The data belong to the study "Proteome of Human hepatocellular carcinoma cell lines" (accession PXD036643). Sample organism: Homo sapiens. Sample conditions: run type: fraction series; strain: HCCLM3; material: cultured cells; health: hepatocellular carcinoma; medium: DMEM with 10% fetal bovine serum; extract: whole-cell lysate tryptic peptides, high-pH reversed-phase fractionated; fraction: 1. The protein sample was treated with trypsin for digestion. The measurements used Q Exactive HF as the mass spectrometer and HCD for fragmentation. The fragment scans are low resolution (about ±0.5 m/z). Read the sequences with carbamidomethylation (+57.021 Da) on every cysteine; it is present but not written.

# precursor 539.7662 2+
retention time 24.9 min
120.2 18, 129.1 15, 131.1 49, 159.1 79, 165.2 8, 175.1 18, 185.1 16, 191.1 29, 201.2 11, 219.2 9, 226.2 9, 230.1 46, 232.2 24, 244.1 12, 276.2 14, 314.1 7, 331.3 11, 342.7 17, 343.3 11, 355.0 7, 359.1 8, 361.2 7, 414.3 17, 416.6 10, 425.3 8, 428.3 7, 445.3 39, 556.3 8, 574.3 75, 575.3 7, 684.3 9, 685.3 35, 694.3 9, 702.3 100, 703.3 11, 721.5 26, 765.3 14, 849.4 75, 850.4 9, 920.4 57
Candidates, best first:
#1 SAAFQENVGR - 99%
Modifications: none
Elemental formula: C45H71N15O16
Matched intensity: 74%
Measured neutral mass: 1077.518 Da
Annotation:
120.2 18 <none>, 129.1 15 <none>, 131.1 49 <a2>, 159.1 79 <b2>, 165.2 8 <none>, 175.1 18 <y1>, 185.1 16 <none>, 191.1 29 <none>, 201.2 11 <none>, 219.2 9 <none>, 226.2 9 <none>, 230.1 46 <b3>, 232.2 24 <y2>, 244.1 12 <none>, 276.2 14 <none>, 314.1 7 <y3-NH3>, 331.3 11 <y3>, 342.7 17 <y6-H2O++>, 343.3 11 <none>, 355.0 7 <none>, 359.1 8 <b4-H2O>, 361.2 7 <none>, 414.3 17 <none>, 416.6 10 <none>, 425.3 8 <y7++>, 428.3 7 <y4-NH3>, 445.3 39 <y4>, 556.3 8 <y5-H2O>, 574.3 75 <y5>, 575.3 7 <y5 iso1>, 684.3 9 <y6-H2O>, 685.3 35 <y6-NH3>, 694.3 9 <none>, 702.3 100 <y6>, 703.3 11 <y6 iso1>, 721.5 26 <none>, 765.3 14 <none>, 849.4 75 <y7>, 850.4 9 <y7 iso1>, 920.4 57 <y8>